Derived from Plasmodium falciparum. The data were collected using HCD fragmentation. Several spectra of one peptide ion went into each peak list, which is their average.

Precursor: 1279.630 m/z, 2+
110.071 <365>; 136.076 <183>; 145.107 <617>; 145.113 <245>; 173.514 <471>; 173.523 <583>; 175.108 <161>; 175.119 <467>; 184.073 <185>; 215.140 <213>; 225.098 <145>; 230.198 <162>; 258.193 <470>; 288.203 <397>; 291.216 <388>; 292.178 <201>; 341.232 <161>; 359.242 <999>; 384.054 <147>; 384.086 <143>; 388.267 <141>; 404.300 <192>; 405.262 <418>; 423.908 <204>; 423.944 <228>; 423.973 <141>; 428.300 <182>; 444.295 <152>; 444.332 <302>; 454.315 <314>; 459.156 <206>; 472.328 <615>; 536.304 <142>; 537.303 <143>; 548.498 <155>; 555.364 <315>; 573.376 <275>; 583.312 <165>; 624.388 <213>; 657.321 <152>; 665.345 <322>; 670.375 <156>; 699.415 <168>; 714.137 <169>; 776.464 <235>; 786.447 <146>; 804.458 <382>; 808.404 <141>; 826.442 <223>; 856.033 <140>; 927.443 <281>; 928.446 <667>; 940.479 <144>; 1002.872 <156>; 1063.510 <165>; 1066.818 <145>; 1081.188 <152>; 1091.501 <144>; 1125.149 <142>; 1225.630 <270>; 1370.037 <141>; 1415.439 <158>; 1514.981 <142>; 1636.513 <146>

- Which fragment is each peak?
  y1 +R = 175.119, y2 +L = 288.203, y6 = 826.442, y7 +N = 940.479, y9 +WV = 1225.630, b1 +(itraq4)-I = 258.193, b2 +T = 359.242, b3 +I = 472.328, b4 +T = 573.376, b7 +SGS = 804.458, y19-H2O++ = 1091.501, b2-H2O = 341.232, b3-H2O = 454.315, b4-H2O = 555.364, b6-H2O = 699.415, b7-H2O = 786.447, a1 = 230.198, a3 = 444.332, a7 = 776.464, immonium Y = 136.076, tag ion = 145.107

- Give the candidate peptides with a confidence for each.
  (itraq4)-ITITSGSPDSDDWVNYVFELR, very strong, 99%